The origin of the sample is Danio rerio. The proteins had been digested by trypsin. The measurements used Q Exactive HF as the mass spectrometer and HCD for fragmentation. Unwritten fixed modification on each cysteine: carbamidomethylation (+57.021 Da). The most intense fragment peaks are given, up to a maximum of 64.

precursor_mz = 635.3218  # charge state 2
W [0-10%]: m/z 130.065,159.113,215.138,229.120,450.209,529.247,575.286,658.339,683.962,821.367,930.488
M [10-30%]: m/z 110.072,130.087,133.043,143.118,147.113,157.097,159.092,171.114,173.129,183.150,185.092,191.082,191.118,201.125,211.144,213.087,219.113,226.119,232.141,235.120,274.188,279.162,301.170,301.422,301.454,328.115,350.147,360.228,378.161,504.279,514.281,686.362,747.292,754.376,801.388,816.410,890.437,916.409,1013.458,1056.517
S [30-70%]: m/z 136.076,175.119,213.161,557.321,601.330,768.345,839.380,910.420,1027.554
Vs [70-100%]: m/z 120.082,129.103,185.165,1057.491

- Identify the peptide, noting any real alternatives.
  IVFAAGNFW[+31.9898]GR [0.90]

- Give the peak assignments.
  120.08 [imm F]; 159.09 [imm W]; 175.12 [y_1]; 185.17 [a_2]; 213.16 [b_2]; 232.14 [y_2]; 360.23 [b_3]; 450.21 [y_3]; 529.25 [y_9^2]; 768.35 [y_6]; 839.38 [y_7]; 910.42 [y_8]; 1057.49 [y_9]

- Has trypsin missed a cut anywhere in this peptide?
  There are none.

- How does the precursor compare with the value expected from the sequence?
  Using the theoretical m/z of 635.3224, one obtains an error of -0.9 ppm.

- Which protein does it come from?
  Ornithine aminotransferase, mitochondrial isoform X1 (oat, A0AC58GW67), residues 175 to 185.